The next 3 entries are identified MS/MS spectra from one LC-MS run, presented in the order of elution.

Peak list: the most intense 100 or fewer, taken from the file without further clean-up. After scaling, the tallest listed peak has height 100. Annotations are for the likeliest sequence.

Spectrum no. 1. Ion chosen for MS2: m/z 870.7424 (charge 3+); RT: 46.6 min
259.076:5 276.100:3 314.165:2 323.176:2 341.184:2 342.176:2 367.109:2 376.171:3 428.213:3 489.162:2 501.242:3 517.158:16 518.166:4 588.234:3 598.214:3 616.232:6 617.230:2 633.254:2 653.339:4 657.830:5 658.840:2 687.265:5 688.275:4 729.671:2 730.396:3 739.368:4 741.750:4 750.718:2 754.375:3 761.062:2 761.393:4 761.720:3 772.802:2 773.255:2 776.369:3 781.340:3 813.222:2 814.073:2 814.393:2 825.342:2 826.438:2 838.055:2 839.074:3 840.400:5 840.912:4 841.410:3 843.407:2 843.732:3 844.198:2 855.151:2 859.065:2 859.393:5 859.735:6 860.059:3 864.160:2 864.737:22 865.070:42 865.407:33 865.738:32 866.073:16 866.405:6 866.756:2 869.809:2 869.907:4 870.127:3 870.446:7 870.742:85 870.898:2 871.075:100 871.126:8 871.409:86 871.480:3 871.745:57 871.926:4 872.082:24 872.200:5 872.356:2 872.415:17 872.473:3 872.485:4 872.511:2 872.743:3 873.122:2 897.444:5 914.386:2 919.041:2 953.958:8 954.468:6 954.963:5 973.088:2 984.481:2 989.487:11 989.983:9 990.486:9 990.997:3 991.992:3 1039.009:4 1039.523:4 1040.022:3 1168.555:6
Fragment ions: 754.38 is y7; 657.83 is y12^2; 739.37 is y13^2; 840.40 is y15^2; 953.96 is y17^2; 989.49 is y18^2; 1039.01 is y19^2; 276.10 is b2; 633.25 is b5; 259.08 is b2-NH3; 517.16 is b4-NH3; 616.23 is b5-NH3; 687.27 is b6-NH3; 914.39 is b8-NH3; 864.74 is parent-H2O^3; 865.07 is parent-NH3^3; 870.74 is parent^3; 518.17 is b4-NH3 M+1; 617.23 is b5-NH3 M+1; 865.41 is parent-NH3^3 M+1; 865.74 is parent-NH3^3 M+2; 866.07 is parent-NH3^3 M+3; 871.08 is parent^3 M+1; 871.41 is parent^3 M+2; 871.75 is parent^3 M+3; 954.47 is y17^2 M+1; 954.96 is y17^2 M+2; 989.98 is y18^2 M+1; 990.49 is y18^2 M+2
Match: QM[+15.9949]EEVANISDYFADKVQSASYAK (confidence 99%)
Modifications: oxidation on M2
Molecular formula: C113H172N28O41S
Intensity explained: 70%
Bond coverage: 8 of 22
Observed mass: 2609.205 Da

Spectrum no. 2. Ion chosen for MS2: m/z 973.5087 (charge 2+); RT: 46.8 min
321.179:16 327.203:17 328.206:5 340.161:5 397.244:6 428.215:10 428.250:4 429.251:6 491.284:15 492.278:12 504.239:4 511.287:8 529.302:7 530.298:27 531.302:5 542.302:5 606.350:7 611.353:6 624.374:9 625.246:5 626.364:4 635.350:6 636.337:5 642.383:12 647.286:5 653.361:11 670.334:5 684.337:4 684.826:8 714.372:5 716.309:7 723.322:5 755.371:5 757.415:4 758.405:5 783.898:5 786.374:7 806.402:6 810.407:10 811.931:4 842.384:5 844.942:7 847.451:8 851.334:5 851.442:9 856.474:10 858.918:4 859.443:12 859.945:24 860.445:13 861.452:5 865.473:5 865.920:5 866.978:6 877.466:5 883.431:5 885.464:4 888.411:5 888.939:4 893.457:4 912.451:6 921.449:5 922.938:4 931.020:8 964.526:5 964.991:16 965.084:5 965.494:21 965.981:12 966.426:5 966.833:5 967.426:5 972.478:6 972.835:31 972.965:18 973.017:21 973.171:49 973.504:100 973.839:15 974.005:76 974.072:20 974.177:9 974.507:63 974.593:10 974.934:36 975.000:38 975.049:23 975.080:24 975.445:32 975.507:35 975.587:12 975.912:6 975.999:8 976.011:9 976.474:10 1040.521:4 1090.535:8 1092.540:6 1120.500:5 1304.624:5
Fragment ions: 321.18 is y3; 491.28 is y5; 847.45 is y8; 1090.54 is y10; 1304.62 is y12; 810.41 is y15^2; 859.95 is y16^2; 327.20 is b3; 428.25 is b4; 529.30 is b5; 642.38 is b6; 757.42 is b7; 856.47 is b8; 851.44 is y16-NH3^2; 511.29 is b5-H2O; 624.37 is b6-H2O; 964.99 is parent-NH3^2; 973.50 is parent^2; 328.21 is b3 M+1; 860.45 is y16^2 M+1; 965.49 is parent-NH3^2 M+1; 974.01 is parent^2 M+1; 974.51 is parent^2 M+2; 975.00 is parent^2 M+3
Match: NLVTTLDVDQNELGISSK (confidence 99%)
Modifications: none
Molecular formula: C82H140N22O32
Intensity explained: 41%
Bond coverage: 10 of 17
Observed mass: 1945.003 Da

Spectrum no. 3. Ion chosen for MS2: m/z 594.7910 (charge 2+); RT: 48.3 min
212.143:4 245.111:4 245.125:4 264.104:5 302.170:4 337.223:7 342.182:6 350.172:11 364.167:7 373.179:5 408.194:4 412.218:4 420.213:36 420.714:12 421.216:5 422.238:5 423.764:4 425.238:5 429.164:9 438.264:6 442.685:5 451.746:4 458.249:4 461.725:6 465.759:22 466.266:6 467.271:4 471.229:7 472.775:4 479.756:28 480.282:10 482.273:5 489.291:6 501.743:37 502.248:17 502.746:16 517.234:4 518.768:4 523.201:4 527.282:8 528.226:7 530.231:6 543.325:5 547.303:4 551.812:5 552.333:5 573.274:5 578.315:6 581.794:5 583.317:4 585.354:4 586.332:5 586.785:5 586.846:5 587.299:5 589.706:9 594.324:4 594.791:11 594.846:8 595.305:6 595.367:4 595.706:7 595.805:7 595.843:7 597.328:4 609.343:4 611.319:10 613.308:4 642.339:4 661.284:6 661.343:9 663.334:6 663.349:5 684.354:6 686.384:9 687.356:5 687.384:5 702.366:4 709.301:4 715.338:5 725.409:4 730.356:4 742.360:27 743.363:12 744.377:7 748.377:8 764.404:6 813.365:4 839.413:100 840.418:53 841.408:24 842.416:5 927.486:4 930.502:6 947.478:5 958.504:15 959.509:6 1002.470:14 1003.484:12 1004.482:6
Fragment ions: 480.28 is y4; 611.32 is y5; 742.36 is y6; 839.41 is y7; 420.21 is y7^2; 1002.47 is y8; 501.74 is y8^2; 350.17 is b3; 709.30 is b6; 594.79 is parent^2; 523.20 is int(YPMM); 420.71 is y7^2 M+1; 421.22 is y7^2 M+2; 502.25 is y8^2 M+1; 502.75 is y8^2 M+2; 743.36 is y6 M+1; 840.42 is y7 M+1
Match: SVYPMMSVFK (confidence 98%)
Modifications: none
Molecular formula: C55H85N11O14S2
Intensity explained: 42%
Bond coverage: 5 of 9
Observed mass: 1187.567 Da

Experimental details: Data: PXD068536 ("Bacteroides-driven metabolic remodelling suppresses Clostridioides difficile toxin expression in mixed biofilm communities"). Species of origin: Phocaeicola dorei CL02T00C15. Conditions of this sample: strain: CL02T00C15; medium: SAB+ broth. Digested with trypsin. The data come from timsTOF Pro.